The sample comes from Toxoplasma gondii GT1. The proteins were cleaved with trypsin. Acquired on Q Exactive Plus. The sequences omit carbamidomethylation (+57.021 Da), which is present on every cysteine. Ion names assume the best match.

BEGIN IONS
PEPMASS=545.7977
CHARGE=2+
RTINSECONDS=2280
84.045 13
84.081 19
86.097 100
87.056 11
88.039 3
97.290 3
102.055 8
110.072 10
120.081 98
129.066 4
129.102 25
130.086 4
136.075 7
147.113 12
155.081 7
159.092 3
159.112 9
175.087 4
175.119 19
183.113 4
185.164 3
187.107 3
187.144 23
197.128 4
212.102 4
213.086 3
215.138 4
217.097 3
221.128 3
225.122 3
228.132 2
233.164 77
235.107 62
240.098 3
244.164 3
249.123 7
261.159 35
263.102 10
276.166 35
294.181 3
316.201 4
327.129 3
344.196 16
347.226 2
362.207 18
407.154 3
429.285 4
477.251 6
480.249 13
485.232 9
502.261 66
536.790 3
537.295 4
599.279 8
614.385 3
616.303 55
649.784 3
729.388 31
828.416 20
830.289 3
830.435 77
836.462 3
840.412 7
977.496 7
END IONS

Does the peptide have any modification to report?
Negative.

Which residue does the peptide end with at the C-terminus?
Arginine [R].

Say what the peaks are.
84.045  imm. E-H2O
86.097  imm. L/I
87.056  imm. N
102.055  imm. E
120.081  imm. F
175.119  y1
187.144  int TL-CO
197.128  int TL-H2O
212.102  int NP
215.138  int TL
221.128  int FT-CO
228.132  int LN
233.164  a2
249.123  int FT
261.159  b2
276.166  y2
344.196  b3-H2O
362.207  b3
480.249  y8-H2O 2+
485.232  y4-NH3
502.261  y4
536.790  precursor-H2O 2+
537.295  precursor-H2O 2+ isotope
599.279  y5-NH3
616.303  y5
729.388  y6
830.435  y7
977.496  y8

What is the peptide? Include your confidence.
  LFTLNPETR, near certain

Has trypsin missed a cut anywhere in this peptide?
The peptide contains none.

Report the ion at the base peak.
The peak at m/z 86.097 belongs to imm. L/I, i.e. the immonium ion of leucine or isoleucine.

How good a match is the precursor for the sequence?
The m/z should be 545.7982 in theory, so the error is -0.9 ppm.